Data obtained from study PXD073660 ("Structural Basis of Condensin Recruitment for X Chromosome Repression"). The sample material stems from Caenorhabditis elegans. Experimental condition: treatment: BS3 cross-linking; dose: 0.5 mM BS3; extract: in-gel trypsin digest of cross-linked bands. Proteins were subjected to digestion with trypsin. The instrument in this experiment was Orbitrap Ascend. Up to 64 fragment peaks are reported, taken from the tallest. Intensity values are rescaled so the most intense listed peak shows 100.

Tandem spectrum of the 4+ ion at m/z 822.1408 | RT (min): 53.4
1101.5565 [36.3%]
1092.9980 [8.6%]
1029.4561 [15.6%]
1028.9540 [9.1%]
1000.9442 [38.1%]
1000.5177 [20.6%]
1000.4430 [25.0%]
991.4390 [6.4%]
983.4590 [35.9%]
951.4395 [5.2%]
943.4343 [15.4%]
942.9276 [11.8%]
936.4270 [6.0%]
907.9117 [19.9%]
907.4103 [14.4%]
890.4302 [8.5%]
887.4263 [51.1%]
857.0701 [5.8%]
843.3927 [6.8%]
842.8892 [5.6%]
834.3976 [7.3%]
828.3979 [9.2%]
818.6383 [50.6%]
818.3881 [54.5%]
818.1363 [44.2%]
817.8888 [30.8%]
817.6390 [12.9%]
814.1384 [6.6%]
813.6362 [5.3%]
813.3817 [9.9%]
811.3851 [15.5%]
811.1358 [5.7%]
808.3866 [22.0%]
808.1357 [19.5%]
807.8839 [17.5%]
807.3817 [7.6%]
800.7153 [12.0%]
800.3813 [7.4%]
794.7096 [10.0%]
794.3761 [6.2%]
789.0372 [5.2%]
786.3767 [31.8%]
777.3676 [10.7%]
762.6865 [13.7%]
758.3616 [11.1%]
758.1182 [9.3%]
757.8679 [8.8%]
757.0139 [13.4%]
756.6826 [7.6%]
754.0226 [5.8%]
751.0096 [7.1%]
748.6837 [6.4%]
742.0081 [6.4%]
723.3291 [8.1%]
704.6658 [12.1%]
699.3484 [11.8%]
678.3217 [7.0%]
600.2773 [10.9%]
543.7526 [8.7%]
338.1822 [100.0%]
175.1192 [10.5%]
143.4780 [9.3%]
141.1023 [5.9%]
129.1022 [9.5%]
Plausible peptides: {"AADDRNETGRPATPTMEADK[Carbamidomethyl]TLTSVFDYR": 0.65, "AADDRNETGRPATPTMEAD[Carbamidomethyl]KTLTSVFDYR": 0.10}
The peaks do not settle the modification site.
Neutral mass: 3284.534 Da
Assigned peaks, taking the likeliest candidate:
175.1192,y1
338.1822,y2
600.2773,y4
699.3484,y5
786.3767,y6
887.4263,y7
1000.5177,y8
1101.5565,y9
757.8679,y26 4+
543.7526,b10 2+
678.3217,b13 2+
777.3676,b15 2+
842.8892,b16 2+
907.4103,b17 2+
942.9276,b18 2+
1000.4430,b19 2+
1092.9980,b20 2+
762.6865,b21 3+
800.3813,b22 3+
983.4590,b27 3+
991.4390,b19-H2O 2+
817.6390,p-H2O 4+
817.8888,p-NH3 4+
758.1182,y26 4+ isotope
800.7153,b22 3+ isotope
818.1363,p-NH3 4+ isotope
818.3881,p-NH3 4+ 2nd isotope
818.6383,p-NH3 4+ 3rd isotope
843.3927,b16 2+ isotope
907.9117,b17 2+ isotope
943.4343,b18 2+ isotope
1000.9442,b19 2+ isotope